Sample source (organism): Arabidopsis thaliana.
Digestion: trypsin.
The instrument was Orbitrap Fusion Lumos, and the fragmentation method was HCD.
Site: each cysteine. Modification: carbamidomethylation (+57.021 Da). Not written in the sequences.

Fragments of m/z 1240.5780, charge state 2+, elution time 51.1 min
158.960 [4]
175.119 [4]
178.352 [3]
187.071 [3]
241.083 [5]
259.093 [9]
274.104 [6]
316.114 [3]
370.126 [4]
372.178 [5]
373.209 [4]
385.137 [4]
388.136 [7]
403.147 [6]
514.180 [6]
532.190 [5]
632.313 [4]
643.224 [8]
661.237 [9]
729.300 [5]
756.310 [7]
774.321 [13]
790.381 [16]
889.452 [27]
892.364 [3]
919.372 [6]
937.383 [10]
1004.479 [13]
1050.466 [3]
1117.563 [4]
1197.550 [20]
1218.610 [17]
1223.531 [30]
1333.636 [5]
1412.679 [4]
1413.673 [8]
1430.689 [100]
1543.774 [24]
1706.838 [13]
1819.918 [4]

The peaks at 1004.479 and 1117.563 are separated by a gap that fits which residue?
That is a gap of 113.084, so it matches leucine or isoleucine (L/I) (residue mass 113.084).

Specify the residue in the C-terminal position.
That is arginine (R).

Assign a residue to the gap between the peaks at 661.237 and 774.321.
The observed gap, 113.084, agrees with the residue mass of leucine or isoleucine (L/I), 113.084.

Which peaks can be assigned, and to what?
175.119: y1 | 632.313: y5 | 790.381: y7 | 889.452: y8 | 1004.479: y9 | 1117.563: y10 | 1218.610: y11 | 1333.636: y12 | 1430.689: y13 | 1543.774: y14 | 1706.838: y15 | 1819.918: y16 | 274.104: b3 | 403.147: b4 | 532.190: b5 | 661.237: b6 | 774.321: b7 | 937.383: b8 | 1050.466: b9 | 1412.679: y13-H2O | 1413.673: y13-NH3 | 385.137: b4-H2O | 514.180: b5-H2O | 643.224: b6-H2O | 756.310: b7-H2O | 919.372: b8-H2O | 187.071: int GE | 241.083: int EE-H2O | 259.093: int EE | 316.114: int GEE | 370.126: int EEE-H2O | 372.178: int EEL | 388.136: int EEE

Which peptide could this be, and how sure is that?
SGEEEELYLPDTIDVGTSNQQR
Reliability: almost certain